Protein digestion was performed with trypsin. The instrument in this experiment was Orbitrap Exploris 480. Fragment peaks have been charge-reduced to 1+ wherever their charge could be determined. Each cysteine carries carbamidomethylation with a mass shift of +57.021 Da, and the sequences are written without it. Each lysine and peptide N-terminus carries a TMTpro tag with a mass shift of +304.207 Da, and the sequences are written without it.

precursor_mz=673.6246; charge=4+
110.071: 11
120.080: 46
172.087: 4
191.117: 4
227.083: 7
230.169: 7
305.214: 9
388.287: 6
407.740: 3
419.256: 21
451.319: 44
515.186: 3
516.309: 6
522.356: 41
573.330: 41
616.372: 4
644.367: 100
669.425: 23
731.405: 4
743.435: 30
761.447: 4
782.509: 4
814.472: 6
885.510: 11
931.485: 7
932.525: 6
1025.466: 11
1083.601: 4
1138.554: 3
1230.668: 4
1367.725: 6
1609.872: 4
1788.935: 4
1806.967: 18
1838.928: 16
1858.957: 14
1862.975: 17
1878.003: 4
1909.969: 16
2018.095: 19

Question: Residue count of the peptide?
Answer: A total of 21 residues.

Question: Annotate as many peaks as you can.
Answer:
mz,ion
451.319,y1+ +K
522.356,y2+ +A
669.425,y3+ +F
782.509,y4+ +L
1230.668,y8+
1367.725,y9+ +H
1806.967,y14+
1878.003,y15+ +A
419.256,b1+ +N
516.309,b2+ +P
573.330,b3+ +G
644.367,b4+ +A
743.435,b5+ +V
814.472,b6+ +A
885.510,b7+ +A
1083.601,b9+ +PT
731.405,b13++
1838.928,b16+ +FDD
1909.969,b17+ +A
616.372,a4+
515.186,internal HFDD
110.071,immonium H
120.080,immonium F
305.214,whole tag

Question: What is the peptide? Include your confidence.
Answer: NPGAVAAPTAGLHFDDALFAK
Match confidence: 99%
Lower-ranked matches: none